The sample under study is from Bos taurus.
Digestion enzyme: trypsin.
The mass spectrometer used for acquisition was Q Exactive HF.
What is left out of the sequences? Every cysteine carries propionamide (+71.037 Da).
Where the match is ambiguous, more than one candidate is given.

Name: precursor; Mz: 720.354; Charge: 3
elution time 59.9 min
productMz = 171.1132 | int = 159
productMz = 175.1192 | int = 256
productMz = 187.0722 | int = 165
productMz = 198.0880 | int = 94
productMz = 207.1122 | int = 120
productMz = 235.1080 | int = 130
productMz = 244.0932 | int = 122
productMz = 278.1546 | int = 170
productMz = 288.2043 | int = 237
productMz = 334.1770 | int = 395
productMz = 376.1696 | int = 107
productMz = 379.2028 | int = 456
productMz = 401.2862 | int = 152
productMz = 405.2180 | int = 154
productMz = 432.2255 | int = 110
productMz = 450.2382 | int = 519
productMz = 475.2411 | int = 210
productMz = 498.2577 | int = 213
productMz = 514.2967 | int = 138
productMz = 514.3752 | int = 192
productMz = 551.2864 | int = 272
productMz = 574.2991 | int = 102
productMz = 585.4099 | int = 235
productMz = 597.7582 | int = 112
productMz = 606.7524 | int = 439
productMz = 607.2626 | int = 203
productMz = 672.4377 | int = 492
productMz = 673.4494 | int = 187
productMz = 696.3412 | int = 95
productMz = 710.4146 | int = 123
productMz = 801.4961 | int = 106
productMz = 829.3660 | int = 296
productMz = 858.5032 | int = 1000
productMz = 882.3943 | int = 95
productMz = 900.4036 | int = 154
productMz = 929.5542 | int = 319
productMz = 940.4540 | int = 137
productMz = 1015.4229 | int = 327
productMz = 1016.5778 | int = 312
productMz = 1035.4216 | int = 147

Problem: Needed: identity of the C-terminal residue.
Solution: Arginine, R.

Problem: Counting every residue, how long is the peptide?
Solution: Length: 21 residues.

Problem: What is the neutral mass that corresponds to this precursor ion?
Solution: It is 2158.040 Da, since (m/z − 1.00728) × 3 gives that value.

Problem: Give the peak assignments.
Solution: y1 175.1192; y2 288.2043; y3 401.2862; y4 514.3752; y5 585.4099; y6 672.4377; y7 801.4961; y8 858.5032; y9 929.5542; y10 1016.5778; b5 498.2577; b8 829.3660; b9 900.4036; b10 1015.4229; b9-H2O 882.3943; DA internal 187.0722; DQ internal 244.0932

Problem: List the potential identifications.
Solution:
- LPTDASEDADQSAGESAILLR - 99%

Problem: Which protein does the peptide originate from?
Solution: Coiled-coil domain-containing protein 22 (CCDC22, Q1RMI8), residues 108 to 128.